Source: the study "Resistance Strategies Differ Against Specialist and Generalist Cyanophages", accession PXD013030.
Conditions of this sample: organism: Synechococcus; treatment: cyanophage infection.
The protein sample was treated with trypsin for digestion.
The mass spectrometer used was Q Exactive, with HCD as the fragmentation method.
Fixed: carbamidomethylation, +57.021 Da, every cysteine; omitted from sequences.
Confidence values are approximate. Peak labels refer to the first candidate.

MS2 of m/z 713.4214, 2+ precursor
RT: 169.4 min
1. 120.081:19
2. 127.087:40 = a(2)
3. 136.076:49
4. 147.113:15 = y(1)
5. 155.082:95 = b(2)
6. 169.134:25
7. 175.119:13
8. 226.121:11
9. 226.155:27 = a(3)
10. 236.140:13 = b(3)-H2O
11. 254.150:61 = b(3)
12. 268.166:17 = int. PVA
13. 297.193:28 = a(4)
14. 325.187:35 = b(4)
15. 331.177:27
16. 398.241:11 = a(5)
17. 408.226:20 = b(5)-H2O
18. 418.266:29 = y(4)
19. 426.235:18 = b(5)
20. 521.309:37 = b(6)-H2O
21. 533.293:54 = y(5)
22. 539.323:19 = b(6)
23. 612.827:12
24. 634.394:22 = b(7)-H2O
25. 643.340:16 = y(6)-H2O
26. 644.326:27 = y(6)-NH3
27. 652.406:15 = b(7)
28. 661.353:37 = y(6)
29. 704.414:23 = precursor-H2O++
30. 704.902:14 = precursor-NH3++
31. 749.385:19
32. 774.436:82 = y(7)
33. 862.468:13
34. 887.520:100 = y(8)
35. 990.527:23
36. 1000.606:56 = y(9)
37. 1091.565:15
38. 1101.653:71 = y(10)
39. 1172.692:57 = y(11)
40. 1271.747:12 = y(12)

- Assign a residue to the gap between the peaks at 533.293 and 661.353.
  Taking the difference yields 128.060, in agreement with glutamine (Q), residue mass 128.059.

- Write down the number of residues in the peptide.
  Residue count: 14.

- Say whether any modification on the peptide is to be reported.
  Yes, it bears deamidation on N10.

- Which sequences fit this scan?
  1. GPVATLLIQN[+0.9840]GTLK (99%)

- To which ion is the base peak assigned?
  The peak at m/z 887.520 is the ion y(8), which here means the last 8 residues (LIQNGTLK), charge 1+.